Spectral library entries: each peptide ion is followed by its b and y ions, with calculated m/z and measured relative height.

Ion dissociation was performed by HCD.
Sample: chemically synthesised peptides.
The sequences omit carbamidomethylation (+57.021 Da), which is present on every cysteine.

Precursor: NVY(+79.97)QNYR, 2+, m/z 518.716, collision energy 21
BEGIN PEAKS
- [823.313,1000] y5
- [214.119,310] b2
- [461.695,200] y6^2
- [580.284,130] y4
- [457.148,70] b3
- [452.225,50] y3
- [175.119,40] y1
- [338.182,30] y2
- [585.207,10] b4
END PEAKS

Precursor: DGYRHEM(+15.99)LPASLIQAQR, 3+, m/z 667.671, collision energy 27
BEGIN PEAKS
- [453.182,1000] b7^2
- [509.724,960] b8^2
- [983.563,800] y9
- [492.285,760] y9^2
- [593.769,460] b10^2
- [815.473,440] y7
- [502.273,360] y4
- [615.357,360] y5
- [1018.441,350] b8
- [886.510,270] y8
- [637.285,240] b11^2
- [728.441,190] y6
- [558.251,180] b9^2
- [693.827,150] b12^2
- [175.119,140] y1
- [379.664,130] b6^2
- [374.215,110] y3
- [905.357,80] b7
- [548.827,60] y10^2
- [758.322,60] b6
- [750.369,50] b13^2
- [814.398,50] b14^2
- [303.178,40] y2
END PEAKS

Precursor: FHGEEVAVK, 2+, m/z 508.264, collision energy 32
BEGIN PEAKS
- [434.730,1000] y8^2
- [731.393,800] y7
- [285.135,710] b2
- [147.113,290] y1
- [770.347,230] b7
- [246.181,130] y2
- [699.310,120] b6
- [317.218,100] y3
- [416.287,60] y4
- [600.241,60] b5
- [869.415,60] b8
- [342.156,40] b3
- [674.372,40] y6
- [545.329,30] y5
- [868.452,30] y8
- [471.199,20] b4
- [385.677,10] b7^2
END PEAKS

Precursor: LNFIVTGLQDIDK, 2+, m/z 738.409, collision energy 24
BEGIN PEAKS
- [988.531,1000] y9
- [889.463,790] y8
- [375.203,740] b3
- [228.134,510] b2
- [788.415,420] y7
- [1101.615,360] y10
- [1248.683,280] y11
- [488.287,250] b4
- [587.355,120] b5
- [262.140,80] y2
- [618.309,80] y5
- [490.251,70] y4
- [731.393,70] y6
- [624.845,60] y11^2
- [688.403,50] b6
- [147.113,30] y1
- [745.424,20] b7
- [858.508,20] b8
- [1362.726,20] y12
- [494.769,10] y9^2
- [1214.678,10] b11
END PEAKS

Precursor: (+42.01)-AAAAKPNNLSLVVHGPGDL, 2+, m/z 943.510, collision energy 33
BEGIN PEAKS
- [256.129,1000] b3
- [1431.759,390] y14
- [185.092,370] b2
- [595.283,370] y6
- [327.166,280] b4
- [458.225,260] y5
- [401.203,140] y4
- [694.352,120] y7
- [780.431,70] y15^2
- [793.420,70] y8
- [993.536,70] y10
- [877.963,60] b18^2
- [1428.796,60] b14
- [820.449,50] b17^2
- [886.986,40] y18^2
- [714.902,30] b14^2
- [743.412,30] b15^2
- [906.504,30] y9
- [980.516,30] b10
- [1106.620,30] y11
- [1291.737,30] b13
- [1559.854,30] y15
- [552.314,20] b6
- [716.383,20] y14^2
- [1192.668,20] b12
END PEAKS

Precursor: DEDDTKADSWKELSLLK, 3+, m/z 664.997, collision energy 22
BEGIN PEAKS
- [552.327,1000] y9^2
- [874.957,1000] y15^2
- [245.077,540] b2
- [702.440,370] y6
- [147.113,360] y1
- [759.930,350] y13^2
- [890.337,330] b8
- [817.443,240] y14^2
- [645.359,230] y11^2
- [923.939,210] b16^2
- [360.104,150] b3
- [830.535,130] y7
- [867.397,130] b15^2
- [260.197,110] y2
- [415.771,110] y7^2
- [475.131,110] b4
- [709.406,110] y12^2
- [573.397,100] y5
- [710.797,100] b12^2
- [646.276,90] b11^2
- [1163.449,90] b10
- [576.178,80] b5
- [460.313,70] y4
- [977.369,60] b9
- [508.811,50] y8^2
- [767.339,50] b13^2
- [810.855,40] b14^2
- [609.840,30] y10^2
END PEAKS

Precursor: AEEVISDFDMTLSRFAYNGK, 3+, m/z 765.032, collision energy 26
BEGIN PEAKS
- [876.406,1000] y15^2
- [932.949,874] y16^2
- [201.087,432] b2
- [330.130,432] b3
- [982.483,358] y17^2
- [1047.004,295] y18^2
- [429.198,263] b4
- [832.891,179] y14^2
- [775.377,126] y13^2
- [744.341,84] b7
- [542.282,63] b5
- [644.329,63] y11^2
- [204.134,53] y2
- [701.843,53] y12^2
- [942.479,53] y8
- [147.113,32] y1
- [481.241,32] y4
- [1156.611,32] y10
- [318.177,21] y3
END PEAKS

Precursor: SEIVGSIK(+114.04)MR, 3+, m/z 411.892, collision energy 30
BEGIN PEAKS
- [805.435,1000] y6
- [217.082,650] b2
- [548.297,630] y3
- [306.159,310] y2
- [748.413,250] y5
- [175.119,200] y1
- [904.503,180] y7
- [330.166,150] b3
- [661.381,140] y4
- [374.710,60] y5^2
- [452.755,50] y7^2
- [331.194,40] y4^2
- [403.221,40] y6^2
- [274.652,30] y3^2
- [429.234,20] b4
- [486.256,20] b5
END PEAKS

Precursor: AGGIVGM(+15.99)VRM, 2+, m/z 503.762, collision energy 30
BEGIN PEAKS
- [708.353,1000] y6
- [609.285,840] y5
- [299.171,310] b4
- [186.087,140] b3
- [354.680,100] y6^2
- [405.228,60] y3
- [129.066,50] b2
- [398.240,50] b5
- [552.263,50] y4
- [878.459,50] y8
- [306.159,40] y2
- [821.437,40] y7
- [935.480,30] y9
- [411.222,20] y7^2
- [468.244,20] y9^2
- [439.733,10] y8^2
END PEAKS